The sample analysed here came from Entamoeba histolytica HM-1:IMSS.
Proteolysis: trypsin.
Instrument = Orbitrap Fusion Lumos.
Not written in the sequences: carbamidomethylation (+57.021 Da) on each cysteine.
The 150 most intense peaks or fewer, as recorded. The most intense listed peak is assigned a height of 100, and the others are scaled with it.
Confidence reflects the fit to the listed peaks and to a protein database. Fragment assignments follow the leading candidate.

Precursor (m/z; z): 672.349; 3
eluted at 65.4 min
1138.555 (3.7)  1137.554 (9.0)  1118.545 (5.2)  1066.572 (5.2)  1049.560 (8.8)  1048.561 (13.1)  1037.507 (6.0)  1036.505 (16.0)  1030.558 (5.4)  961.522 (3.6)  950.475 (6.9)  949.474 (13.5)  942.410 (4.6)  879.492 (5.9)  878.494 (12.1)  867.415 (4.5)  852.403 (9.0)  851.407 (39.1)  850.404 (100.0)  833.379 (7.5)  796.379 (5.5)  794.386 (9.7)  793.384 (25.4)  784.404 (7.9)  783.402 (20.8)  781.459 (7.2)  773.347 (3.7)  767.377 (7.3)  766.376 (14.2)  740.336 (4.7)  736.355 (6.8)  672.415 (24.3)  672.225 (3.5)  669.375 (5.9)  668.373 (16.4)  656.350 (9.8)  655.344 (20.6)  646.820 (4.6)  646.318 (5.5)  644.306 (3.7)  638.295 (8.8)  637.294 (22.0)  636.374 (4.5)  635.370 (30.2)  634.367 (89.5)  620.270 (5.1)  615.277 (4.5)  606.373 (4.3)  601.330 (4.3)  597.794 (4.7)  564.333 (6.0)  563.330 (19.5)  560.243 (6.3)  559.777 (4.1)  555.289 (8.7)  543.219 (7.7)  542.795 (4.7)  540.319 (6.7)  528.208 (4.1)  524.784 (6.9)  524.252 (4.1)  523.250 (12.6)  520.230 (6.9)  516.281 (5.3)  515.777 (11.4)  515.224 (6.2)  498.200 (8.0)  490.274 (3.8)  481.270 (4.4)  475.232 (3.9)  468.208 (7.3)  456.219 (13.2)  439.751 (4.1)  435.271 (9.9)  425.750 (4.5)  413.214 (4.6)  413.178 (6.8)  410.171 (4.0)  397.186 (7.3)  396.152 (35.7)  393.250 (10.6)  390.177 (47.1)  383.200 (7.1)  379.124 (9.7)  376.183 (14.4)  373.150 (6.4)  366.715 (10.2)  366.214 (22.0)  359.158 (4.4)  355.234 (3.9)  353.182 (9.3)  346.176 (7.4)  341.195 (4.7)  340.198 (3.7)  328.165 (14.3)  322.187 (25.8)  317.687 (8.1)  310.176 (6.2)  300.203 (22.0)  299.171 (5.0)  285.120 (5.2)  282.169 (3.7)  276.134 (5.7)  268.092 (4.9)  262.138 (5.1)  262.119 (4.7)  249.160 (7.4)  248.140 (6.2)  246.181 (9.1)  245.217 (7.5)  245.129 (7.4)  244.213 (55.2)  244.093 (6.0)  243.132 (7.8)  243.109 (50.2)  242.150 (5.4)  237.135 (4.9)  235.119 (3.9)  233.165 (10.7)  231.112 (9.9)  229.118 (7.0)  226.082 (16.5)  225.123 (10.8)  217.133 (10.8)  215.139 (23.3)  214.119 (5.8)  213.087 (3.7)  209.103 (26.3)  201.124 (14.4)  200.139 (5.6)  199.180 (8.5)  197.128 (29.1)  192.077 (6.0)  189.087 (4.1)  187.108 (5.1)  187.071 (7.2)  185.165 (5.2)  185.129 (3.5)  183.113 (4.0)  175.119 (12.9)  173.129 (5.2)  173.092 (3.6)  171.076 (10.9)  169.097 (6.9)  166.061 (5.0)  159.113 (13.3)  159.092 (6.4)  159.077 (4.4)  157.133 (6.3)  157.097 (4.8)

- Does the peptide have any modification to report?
  No, nothing to report.

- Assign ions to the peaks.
  y2	262.138
y3	376.183
y4	523.250
y5	637.294
y6	736.355
y7	793.384
y8	850.404
y9	949.474
y10	1036.505
y11	1137.554
b2	209.103
b3	322.187
b4	435.271
b5	563.330
b5++	282.169
b6	634.367
b6++	317.687
b7++	366.214
b8	878.494
b8++	439.751
b9++	490.274
b10	1066.572
y3-NH3	359.158
y5-NH3	620.270
y8-NH3	833.379
b9-H2O	961.522
b9-H2O++	481.270
b10-H2O	1048.561
b10-H2O++	524.784
a6	606.373
VGG internal	214.119
PFT-H2O internal	328.165
PFT internal	346.176
IIQ internal	355.234
VNFN internal	475.232
b7++ 13C	366.715
y4 13C	524.252
b5 13C	564.333
b6 13C	635.370
b6 13C2	636.374
y5 13C	638.295
y7 13C	794.386
y8 13C	851.407
y8 13C2	852.403
b8 13C	879.492
y9 13C	950.475
y10 13C	1037.507
b10-H2O 13C	1049.560
y11 13C	1138.555

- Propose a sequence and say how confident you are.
  AHIIQAPFTSVGGVNFNDK
Estimated confidence: 0.99

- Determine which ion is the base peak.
  The ion observed at m/z 850.404 is y8. It represents the last 8 residues (GGVNFNDK), charge 1+.

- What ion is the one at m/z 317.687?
  The ion b6++ accounts for m/z 317.687: the first 6 residues (AHIIQA), charge 2+.

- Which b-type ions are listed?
  b2, b3, b4, b5, b6, b7, b8, b9 and b10.